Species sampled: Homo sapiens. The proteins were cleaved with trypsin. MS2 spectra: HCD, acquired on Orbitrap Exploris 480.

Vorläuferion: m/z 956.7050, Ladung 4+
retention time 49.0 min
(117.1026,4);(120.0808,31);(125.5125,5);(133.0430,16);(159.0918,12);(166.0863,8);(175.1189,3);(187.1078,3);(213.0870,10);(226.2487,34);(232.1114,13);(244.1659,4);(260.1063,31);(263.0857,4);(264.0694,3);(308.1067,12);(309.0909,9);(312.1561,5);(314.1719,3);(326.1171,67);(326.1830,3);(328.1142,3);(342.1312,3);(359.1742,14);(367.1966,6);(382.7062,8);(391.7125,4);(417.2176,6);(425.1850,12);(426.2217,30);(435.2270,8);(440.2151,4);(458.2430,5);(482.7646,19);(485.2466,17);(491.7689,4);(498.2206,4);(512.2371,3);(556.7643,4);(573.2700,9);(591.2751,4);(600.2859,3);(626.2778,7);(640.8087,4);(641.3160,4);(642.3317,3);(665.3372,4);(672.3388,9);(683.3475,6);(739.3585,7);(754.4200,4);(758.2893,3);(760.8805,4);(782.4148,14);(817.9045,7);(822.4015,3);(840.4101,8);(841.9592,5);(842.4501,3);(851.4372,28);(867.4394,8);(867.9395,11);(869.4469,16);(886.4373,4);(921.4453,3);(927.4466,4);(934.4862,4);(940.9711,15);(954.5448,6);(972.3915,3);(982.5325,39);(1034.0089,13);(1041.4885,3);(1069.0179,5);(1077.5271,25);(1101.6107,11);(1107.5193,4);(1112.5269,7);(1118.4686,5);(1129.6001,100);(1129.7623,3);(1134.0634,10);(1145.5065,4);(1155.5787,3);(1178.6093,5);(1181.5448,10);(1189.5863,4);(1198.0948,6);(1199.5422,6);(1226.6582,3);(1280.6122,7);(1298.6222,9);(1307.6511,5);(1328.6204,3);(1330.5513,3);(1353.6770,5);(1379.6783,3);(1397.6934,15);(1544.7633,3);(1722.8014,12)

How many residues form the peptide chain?
Residues: 33.

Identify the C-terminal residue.
R = arginine.

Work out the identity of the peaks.
y1 +R	175.1189
y5	642.3317
y10	1178.6093
y11 +E	1307.6511
y13++ +NV	760.8805
y14++ +N	817.9045
y15++ +V	867.4394
y16++ +F	940.9711
y17++ +W	1034.0089
y18++ +S	1077.5271
y19++ +I	1134.0634
y20++ +Q	1198.0948
y23++ +PDV	1353.6770
b2 +C[Carbamidomethyl]V	260.1063
b3 +V	359.1742
b4 +V	458.2430
b5 +D	573.2700
b6 +V	672.3388
b10	1118.4686
b12 +PD	1330.5513
y18-NH3++	1069.0179
y20-NH3++	1189.5863
a1	133.0430
a2	232.1114
int PDV	312.1561
int VVD	314.1719
int DDP	328.1142
int PDVQ	440.2151
imm(F)	120.0808
imm(W)	159.0918
y15++ isotope	867.9395

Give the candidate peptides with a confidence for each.
C[Carbamidomethyl]VVVDVSEDDPDVQISWFVNNVEVHTAQTQTHR (0.99)

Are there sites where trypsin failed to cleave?
None present.

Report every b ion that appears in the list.
b2, b3, b4, b5, b6, b10 and b12.

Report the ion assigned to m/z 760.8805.
The peak at m/z 760.8805 belongs to y13++, i.e. the last 13 residues (NVEVHTAQTQTHR), charge 2+.

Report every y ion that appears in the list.
y1, y5, y10, y11, y13, y14, y15, y16, y17, y18, y19, y20 and y23.